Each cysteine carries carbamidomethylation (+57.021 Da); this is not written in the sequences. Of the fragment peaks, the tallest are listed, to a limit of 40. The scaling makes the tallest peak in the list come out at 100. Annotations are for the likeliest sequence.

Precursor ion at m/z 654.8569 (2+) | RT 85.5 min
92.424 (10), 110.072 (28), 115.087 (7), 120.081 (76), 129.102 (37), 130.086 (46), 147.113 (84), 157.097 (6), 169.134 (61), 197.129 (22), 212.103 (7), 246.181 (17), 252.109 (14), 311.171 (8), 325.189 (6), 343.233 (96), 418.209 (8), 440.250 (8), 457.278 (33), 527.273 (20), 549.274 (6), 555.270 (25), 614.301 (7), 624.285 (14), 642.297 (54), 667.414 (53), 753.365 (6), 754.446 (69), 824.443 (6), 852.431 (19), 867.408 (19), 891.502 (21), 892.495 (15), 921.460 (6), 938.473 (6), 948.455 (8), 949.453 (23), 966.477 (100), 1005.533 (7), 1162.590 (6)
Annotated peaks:
y1 +K: 147.113
y2 +V: 246.181
y3 +P: 343.233
y4 +N: 457.278
y6 +PI: 667.414
y7 +S: 754.446
y8 +H: 891.502
y9 +N: 1005.533
b2 +VG: 157.097
b4 +FN: 418.209
b5 +H: 555.270
b6 +S: 642.297
b8 +PI: 852.431
b9 +N: 966.477
b11 +PV: 1162.590
y1-NH3: 130.086
y4-NH3: 440.250
b6-H2O: 624.285
b9-H2O: 948.455
b9-NH3: 949.453
a2: 129.102
a5: 527.273
a6: 614.301
a8: 824.443
internal PV-CO: 169.134
internal PV: 197.129
internal NP: 212.103
internal NH: 252.109
internal NPV: 311.171
internal PIN: 325.189
Imm-H: 110.072
Imm-F: 120.081
Match: VGFNHSPINPVK
Confidence in the match: 0.99
Alternative assignments: none
PTMs: none; Precursor mass error: +0.5 ppm; Cleavages seen: 9 of 11; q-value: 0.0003; Order not shown by the fragments: V1-G2, P7-I8

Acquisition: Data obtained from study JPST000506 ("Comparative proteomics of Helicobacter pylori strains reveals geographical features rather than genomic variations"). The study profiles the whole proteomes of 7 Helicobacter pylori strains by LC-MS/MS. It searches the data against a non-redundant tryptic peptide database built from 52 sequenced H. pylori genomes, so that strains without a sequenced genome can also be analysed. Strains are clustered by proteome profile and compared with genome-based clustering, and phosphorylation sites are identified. Sample details: organism: Helicobacter pylori. Digestion: trypsin.